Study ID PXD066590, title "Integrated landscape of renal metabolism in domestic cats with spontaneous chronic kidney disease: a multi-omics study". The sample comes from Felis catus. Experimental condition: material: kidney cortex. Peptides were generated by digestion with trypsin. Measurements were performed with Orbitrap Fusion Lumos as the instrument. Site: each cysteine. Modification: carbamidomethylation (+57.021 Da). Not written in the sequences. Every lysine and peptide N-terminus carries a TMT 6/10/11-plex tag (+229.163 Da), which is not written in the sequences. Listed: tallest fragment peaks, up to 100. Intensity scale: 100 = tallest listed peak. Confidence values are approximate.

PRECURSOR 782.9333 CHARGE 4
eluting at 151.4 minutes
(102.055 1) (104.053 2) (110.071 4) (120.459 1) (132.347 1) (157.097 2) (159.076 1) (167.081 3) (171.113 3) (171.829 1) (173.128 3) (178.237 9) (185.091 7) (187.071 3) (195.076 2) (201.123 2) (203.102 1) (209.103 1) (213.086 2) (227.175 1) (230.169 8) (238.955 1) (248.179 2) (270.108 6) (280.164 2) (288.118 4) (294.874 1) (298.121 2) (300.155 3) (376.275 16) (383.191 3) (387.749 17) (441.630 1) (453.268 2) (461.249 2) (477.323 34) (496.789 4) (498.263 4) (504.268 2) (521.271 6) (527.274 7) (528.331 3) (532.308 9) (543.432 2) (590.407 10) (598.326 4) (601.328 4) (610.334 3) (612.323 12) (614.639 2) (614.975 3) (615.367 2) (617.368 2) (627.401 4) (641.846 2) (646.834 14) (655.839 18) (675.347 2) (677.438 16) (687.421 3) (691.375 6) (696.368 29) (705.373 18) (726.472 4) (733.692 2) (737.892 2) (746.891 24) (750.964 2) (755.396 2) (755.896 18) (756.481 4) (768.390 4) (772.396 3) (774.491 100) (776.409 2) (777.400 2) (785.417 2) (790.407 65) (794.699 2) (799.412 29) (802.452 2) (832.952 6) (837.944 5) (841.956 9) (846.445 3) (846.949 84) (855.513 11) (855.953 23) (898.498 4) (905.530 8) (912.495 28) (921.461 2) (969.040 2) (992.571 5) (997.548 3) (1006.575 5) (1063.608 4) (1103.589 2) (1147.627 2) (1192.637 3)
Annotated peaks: y(1) 376.28, y(2) 477.32, y(3) 590.41, y(4) 677.44, y(5) 774.49, y(5)++ 387.75, y(6) 905.53, y(6)++ 453.27, y(7) 1006.58, y(9) 1192.64, b(3) 528.33, b(4) 627.40, b(5) 726.47, b(6) 855.51, b(7) 992.57, b(7)++ 496.79, b(8) 1063.61, b(8)++ 532.31, b(9)++ 612.32, b(10)++ 655.84, b(11)++ 705.37, b(12)++ 755.90, b(13)++ 799.41, b(14)++ 855.95, b(15)++ 912.50, b(16)++ 969.04, b(17)++ 997.55, y(5)-H2O 756.48, b(10)-H2O++ 646.83, b(11)-H2O++ 696.37, b(12)-H2O++ 746.89, b(13)-H2O++ 790.41, b(14)-H2O++ 846.95, b(19)-H2O++ 1103.59, PS-CO internal 157.10, GE-CO internal 159.08, PS-H2O internal 167.08, LG internal 171.11, VT-CO internal 173.13, PS internal 185.09, GE internal 187.07, VT internal 201.12, HA internal 209.10, LL internal 227.18, GET-H2O internal 270.11, GET internal 288.12, LGE internal 300.16, immonium E 102.06, immonium M 104.05, immonium H 110.07, tag ion 230.17
Peptide candidates:
1. GLQVVEHACSVTSLLLGETMPSITK (99%)
Mods: only the fixed ones
Error: +0.4 ppm
Matched intensity: 83%
Bonds covered: 22 of 24
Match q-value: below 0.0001
Organism: Felis catus